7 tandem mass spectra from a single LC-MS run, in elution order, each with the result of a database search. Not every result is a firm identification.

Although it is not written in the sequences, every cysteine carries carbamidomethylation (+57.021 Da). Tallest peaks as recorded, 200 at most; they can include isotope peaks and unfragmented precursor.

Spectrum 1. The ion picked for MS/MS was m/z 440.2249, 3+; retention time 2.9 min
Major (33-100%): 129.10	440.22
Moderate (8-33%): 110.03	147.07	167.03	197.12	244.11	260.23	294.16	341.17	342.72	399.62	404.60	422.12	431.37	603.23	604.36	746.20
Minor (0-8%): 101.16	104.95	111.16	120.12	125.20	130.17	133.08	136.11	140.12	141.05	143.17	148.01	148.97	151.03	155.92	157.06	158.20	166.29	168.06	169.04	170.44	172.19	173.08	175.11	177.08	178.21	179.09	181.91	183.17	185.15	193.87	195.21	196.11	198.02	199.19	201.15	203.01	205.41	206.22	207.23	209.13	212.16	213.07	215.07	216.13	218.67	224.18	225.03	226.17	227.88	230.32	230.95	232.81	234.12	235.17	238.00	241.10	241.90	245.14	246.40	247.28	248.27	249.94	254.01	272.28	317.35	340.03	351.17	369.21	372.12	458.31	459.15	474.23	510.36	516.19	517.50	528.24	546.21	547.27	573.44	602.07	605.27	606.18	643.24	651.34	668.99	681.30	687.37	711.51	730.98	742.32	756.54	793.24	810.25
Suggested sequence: no peptide assigned

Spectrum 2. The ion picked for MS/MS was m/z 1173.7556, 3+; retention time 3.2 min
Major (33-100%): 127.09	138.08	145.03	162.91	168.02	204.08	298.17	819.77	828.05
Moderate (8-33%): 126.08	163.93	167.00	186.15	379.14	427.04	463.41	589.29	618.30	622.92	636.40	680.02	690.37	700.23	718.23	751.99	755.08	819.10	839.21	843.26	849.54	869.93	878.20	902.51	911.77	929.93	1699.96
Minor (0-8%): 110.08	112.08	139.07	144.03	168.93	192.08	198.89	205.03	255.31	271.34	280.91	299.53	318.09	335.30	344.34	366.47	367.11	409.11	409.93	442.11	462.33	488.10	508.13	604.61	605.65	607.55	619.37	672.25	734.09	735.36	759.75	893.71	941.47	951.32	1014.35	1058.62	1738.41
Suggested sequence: not identified

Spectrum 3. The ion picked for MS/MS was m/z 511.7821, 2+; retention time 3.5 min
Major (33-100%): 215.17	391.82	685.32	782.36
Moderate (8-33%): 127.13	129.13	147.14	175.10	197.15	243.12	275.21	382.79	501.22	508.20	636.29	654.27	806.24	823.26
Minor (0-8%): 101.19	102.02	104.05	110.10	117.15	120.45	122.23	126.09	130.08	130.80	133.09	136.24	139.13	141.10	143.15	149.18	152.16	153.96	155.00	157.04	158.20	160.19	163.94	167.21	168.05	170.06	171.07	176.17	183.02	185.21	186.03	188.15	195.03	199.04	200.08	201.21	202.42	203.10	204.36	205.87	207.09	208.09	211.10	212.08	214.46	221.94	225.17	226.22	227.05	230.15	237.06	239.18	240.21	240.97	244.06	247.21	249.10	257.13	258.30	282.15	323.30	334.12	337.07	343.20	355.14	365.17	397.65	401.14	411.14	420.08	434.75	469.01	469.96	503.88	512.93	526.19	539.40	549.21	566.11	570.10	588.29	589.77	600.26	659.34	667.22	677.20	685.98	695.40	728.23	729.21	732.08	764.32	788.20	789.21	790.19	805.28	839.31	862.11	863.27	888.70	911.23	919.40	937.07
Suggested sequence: unknown

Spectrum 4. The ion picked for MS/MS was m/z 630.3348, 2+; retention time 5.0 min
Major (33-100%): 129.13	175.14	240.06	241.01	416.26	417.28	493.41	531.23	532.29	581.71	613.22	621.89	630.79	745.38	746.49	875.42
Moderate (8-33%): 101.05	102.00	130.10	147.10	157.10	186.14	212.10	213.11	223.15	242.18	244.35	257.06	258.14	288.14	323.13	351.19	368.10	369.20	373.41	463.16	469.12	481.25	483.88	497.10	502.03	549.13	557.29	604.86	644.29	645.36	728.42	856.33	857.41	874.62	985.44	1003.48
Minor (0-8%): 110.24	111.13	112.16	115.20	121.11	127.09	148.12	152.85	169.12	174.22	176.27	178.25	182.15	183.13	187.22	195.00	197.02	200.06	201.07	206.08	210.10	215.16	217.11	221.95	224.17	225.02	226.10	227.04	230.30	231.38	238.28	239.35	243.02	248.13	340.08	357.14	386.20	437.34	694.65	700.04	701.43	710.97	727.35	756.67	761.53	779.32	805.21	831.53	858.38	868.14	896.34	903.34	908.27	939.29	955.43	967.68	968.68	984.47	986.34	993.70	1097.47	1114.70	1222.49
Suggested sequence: EQQETIDKLR [near certain, 98%]
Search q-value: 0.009
Fragment matches: 102.00 = a1 | 157.10 = y1-H2O | 175.14 = y1 | 240.06 = b2-H2O | 258.14 = b2 | 288.14 = y2 | 368.10 = b3-H2O | 369.20 = b3-NH3 | 373.41 = y6^2 | 386.20 = b3 | 416.26 = y3 | 497.10 = b4-H2O | 502.03 = y8^2 | 531.23 = y4 | 644.29 = y5 | 727.35 = y6-H2O | 728.42 = y6-NH3 | 745.38 = y6 | 874.62 = y7 | 984.47 = y8-H2O | 985.44 = y8-NH3 | 986.34 = y8-NH3 iso1

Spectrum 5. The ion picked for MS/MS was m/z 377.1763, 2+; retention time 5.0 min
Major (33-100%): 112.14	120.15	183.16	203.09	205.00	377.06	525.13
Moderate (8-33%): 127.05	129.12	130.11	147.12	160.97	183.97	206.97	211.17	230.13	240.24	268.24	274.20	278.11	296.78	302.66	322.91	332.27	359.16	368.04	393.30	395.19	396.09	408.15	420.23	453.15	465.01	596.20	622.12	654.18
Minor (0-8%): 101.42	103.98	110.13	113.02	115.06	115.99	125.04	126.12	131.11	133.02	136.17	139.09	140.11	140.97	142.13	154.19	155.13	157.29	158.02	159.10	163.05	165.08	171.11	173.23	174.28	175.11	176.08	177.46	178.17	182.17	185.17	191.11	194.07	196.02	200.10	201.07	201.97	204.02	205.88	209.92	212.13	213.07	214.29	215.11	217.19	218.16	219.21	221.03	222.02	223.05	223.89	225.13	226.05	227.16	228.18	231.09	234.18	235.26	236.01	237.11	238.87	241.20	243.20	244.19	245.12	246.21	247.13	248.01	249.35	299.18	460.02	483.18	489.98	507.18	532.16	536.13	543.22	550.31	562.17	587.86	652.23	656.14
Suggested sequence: unassigned

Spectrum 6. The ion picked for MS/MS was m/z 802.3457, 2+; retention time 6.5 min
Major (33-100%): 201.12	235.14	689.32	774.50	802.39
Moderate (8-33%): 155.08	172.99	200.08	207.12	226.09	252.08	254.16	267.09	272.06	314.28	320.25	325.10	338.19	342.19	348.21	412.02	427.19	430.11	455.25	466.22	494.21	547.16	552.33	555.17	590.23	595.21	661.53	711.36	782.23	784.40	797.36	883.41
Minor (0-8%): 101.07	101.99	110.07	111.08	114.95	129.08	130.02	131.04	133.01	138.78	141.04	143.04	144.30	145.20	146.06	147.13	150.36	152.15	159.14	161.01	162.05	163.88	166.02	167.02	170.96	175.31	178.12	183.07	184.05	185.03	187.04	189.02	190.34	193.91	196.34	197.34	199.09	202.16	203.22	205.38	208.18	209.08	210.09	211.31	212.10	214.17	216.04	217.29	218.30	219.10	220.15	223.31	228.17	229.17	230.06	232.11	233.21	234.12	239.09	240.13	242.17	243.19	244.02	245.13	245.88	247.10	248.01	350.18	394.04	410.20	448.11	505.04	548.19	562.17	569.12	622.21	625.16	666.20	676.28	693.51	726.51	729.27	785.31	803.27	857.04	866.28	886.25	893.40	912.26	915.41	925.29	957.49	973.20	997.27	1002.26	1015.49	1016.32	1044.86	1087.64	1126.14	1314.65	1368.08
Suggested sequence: EAAASCMTAGVHEAQA [very likely, 95%]
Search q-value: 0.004
Fragment matches: 101.99 = a1 | 110.07 = imm(H) | 172.99 = a2 | 183.07 = b2-H2O | 200.08 = y2-H2O | 201.12 = b2 | 254.16 = b3-H2O | 272.06 = b3 | 325.10 = b4-H2O | 430.11 = b5 | 555.17 = y5 | 562.17 = a6 | 590.23 = b6 | 711.36 = y7 | 782.23 = y8 | 866.28 = y9-NH3 | 883.41 = y9 | 893.40 = b9 | 1314.65 = y13-H2O

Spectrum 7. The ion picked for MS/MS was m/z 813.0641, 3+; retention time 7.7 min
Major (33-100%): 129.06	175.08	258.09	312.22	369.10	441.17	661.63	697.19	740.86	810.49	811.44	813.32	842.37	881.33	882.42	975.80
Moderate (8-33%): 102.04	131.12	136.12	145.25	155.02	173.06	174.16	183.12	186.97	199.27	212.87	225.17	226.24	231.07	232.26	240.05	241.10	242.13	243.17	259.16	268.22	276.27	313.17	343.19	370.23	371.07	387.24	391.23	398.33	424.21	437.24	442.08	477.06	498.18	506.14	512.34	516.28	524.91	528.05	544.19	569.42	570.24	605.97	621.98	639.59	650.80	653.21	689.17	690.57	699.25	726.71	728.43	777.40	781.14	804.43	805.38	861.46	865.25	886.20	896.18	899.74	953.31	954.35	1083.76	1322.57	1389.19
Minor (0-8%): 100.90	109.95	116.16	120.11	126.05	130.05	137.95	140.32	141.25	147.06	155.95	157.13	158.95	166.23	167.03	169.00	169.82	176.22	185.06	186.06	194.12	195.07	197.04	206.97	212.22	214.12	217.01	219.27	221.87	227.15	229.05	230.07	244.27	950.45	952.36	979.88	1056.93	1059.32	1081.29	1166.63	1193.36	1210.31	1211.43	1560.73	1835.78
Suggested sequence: no confident match

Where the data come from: The sample was digested using trypsin. Measurements were performed with Orbitrap Fusion Lumos as the instrument. Fragment m/z values are accurate only to about 0.5.